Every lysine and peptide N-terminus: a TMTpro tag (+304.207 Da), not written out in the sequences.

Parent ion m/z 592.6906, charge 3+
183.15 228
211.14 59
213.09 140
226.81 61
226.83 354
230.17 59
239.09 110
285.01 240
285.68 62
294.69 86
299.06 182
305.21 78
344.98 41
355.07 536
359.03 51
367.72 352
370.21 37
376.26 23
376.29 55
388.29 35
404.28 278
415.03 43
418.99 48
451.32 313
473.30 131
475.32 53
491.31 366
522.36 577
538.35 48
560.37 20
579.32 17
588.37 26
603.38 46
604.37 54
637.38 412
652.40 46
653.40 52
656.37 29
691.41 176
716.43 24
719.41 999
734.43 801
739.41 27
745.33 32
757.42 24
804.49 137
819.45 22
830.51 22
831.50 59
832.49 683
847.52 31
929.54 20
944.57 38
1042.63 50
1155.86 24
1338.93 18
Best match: VSPMLPIPDAK (80%) / VSPMLPLPDAK (20%)
Mass alone cannot separate the I and L versions.
Measured neutral mass: 1775.050 Da
Labelled peaks, taking the likeliest candidate:
b4: 719.41
y4: 734.43
b5: 832.49
y2: 522.36
y3: 637.38
b2: 491.31
y4++: 367.72
y1: 451.32
b1: 404.28
int LP-CO: 183.15
a4: 691.41
int PD: 213.09
a5: 804.49
b2-H2O: 473.30
cleaved tag: 305.21
int LP: 211.14
a1: 376.29
b7: 1042.63
y6: 944.57
y5: 847.52
b3: 588.37
y4-H2O: 716.43
b6: 929.54
a3: 560.37

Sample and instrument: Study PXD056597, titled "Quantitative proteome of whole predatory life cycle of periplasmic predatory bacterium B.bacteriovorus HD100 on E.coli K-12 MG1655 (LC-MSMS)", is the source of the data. Species sampled: Bdellovibrio bacteriovorus HD100. The sample: strain: HD100 and K-12 MG1655; material: cell pellet; genotype: wild type; medium: Ca/HEPES buffer. The protease here was trypsin. Mass spectrometer used: Orbitrap Fusion Lumos.